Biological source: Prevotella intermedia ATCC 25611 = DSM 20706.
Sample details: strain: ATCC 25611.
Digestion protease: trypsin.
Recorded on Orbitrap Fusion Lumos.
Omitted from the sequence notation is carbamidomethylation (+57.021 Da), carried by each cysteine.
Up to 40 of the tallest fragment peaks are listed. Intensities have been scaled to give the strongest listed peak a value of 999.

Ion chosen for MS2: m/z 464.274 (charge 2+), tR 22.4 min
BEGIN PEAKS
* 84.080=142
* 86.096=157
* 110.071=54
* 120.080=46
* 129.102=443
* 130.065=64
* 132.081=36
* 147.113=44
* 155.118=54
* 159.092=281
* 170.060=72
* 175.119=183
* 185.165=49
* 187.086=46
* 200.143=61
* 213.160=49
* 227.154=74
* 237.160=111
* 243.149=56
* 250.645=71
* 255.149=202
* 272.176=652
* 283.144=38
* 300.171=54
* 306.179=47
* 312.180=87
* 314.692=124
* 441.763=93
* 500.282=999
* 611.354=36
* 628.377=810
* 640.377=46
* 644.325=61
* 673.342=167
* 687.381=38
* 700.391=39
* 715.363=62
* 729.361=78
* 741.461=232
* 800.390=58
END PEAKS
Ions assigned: 175.119 y_1 +R, 500.282 y_4 +PVE, 250.645 y_4^2+, 628.377 y_5 +K, 314.692 y_5^2+, 741.461 y_6 +I, 300.171 b_2 +WI, 611.354 y_5-NH3, 306.179 y_5-NH3^2+, 272.176 a_2, 84.080 imm(K-NH3), 86.096 imm(L/I), 159.092 imm(W)
Peptide: WIKPVER [0.99]
Elemental formula: C44H70N12O10; Theoretical neutral mass: 926.5338 Da; Intensity explained: 63%; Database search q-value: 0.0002; From protein: Isoleucine--tRNA ligase (ileS, A0AAD1BKA8); Protein positions: 341-347; Observed mass: 926.533 Da